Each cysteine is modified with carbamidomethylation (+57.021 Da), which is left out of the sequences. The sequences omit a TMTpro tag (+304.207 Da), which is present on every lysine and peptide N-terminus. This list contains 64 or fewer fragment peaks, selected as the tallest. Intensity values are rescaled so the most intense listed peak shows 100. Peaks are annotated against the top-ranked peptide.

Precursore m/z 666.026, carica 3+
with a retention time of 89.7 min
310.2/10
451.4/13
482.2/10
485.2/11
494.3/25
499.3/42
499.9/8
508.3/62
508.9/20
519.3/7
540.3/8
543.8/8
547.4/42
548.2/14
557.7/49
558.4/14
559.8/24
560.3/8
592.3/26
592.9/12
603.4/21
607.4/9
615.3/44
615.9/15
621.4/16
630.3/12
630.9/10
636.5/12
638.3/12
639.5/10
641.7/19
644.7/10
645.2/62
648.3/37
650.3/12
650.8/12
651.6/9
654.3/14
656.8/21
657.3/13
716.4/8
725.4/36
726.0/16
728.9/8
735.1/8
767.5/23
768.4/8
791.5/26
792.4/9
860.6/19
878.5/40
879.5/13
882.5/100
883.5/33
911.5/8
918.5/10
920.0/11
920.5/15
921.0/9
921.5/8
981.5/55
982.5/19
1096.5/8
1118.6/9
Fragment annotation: y4 = 540.3, y6 = 767.5, y7 = 882.5, y8 = 981.5, y9 = 1118.6, y9 2+ = 559.8, y10 2+ = 603.4, y12 2+ = 725.4, b2 = 547.4, b4 = 791.5, b5 = 878.5, b6 2+ = 508.3, b7 2+ = 557.7, b8 2+ = 615.3, b10 2+ = 728.9, b13 2+ = 911.5, b5-H2O = 860.6, a2 = 519.3, b2 13C = 548.2, y6 13C = 768.4, b4 13C = 792.4, b5 13C = 879.5, y7 13C = 883.5, y8 13C = 982.5
Rank 1: LEPFSHVDVQFFAR [almost certain]
PTMs: only the fixed ones; Elemental formula: C88[13C]7H139N21[15N]2O24; Monoisotopic mass: 1995.0539 Da; Share of listed intensity explained: 53%; Bonds covered: 8 of 13; Source protein: DNA repair protein RecO (recO, A0A291Q831); Residues: 51-64; Protein's organism: Streptomyces formicae

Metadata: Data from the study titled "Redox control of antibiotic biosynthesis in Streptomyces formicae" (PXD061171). Taxonomy: Streptomyces formicae. Sample conditions: material: whole-cell biomass; medium: SFM agar; time: 5 days growth. Digestion protease: trypsin. The peptide ions were fragmented by CID; the mass spectrometer was Orbitrap Eclipse. Low-resolution MS/MS; allow 0.5 m/z on fragment masses.